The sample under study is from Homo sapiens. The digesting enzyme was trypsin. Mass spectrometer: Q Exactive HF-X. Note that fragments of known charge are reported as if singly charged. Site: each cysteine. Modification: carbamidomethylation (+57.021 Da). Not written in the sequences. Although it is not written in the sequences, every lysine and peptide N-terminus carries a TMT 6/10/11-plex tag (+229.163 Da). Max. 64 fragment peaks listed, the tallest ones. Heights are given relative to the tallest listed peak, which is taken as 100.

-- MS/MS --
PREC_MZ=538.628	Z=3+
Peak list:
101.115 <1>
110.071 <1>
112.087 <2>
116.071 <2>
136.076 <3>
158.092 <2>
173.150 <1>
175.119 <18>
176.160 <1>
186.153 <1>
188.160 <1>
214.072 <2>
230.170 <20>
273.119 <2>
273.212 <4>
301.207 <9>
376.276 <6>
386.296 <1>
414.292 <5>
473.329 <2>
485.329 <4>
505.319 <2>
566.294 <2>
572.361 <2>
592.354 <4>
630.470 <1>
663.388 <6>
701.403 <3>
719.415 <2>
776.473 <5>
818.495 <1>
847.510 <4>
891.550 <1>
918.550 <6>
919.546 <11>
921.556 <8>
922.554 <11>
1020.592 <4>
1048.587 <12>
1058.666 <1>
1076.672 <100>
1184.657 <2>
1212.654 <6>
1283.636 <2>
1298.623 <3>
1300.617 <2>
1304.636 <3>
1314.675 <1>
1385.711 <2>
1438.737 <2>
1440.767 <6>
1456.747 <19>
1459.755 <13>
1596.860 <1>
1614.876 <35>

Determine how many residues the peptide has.
9 residues.

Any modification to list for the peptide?
Negative.

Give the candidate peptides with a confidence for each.
AKCTEYLDR - 99%

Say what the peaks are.
175.119 = y1; 566.294 = y4; 301.207 = b1; 818.495 = b3; 919.546 = b4; 1048.587 = b5; 158.092 = y1-NH3; 273.119 = y2-NH3; 273.212 = a1; 630.470 = a2; 891.550 = a4; 1020.592 = a5; 112.087 = imm. R-NH3; 136.076 = imm. Y; 230.170 = intact tag

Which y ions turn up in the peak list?
y1 and y4.